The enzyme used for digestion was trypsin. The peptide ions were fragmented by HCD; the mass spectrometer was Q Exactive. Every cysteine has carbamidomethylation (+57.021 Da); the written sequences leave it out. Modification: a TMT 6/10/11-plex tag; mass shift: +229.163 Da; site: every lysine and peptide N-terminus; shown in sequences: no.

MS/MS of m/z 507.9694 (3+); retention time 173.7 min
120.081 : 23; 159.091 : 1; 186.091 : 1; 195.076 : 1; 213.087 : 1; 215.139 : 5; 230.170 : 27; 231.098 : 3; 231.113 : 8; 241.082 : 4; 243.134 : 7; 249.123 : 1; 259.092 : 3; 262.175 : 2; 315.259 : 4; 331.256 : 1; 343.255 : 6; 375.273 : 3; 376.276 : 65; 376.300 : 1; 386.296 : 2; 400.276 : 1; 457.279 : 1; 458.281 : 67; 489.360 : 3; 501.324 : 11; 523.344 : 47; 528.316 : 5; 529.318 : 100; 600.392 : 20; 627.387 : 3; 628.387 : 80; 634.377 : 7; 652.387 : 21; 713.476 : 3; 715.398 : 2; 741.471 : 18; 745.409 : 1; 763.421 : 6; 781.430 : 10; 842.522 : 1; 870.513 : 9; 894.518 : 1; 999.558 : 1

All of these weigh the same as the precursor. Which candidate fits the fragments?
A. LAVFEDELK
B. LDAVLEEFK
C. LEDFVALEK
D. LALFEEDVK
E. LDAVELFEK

Answer: B (LDAVLEEFK). How many b and y ions does each candidate match? 3 for A, 13 for B, 2 for C, 2 for D and 8 for E.

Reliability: 99%
Fragment ions: {"376.276": "y1", "523.344": "y2", "262.175": "y2^2", "652.387": "y3", "781.430": "y4", "894.518": "y5", "343.255": "b1", "458.281": "b2", "529.318": "b3", "628.387": "b4", "741.471": "b5", "870.513": "b6", "999.558": "b7", "634.377": "y3-H2O", "763.421": "y4-H2O", "315.259": "a1", "501.324": "a3", "600.392": "a4", "713.476": "a5", "842.522": "a6", "215.139": "int. LE-CO", "231.098": "int. EE-CO", "241.082": "int. EE-H2O", "243.134": "int. LE", "259.092": "int. EE", "120.081": "Imm-F", "230.170": "whole tag"}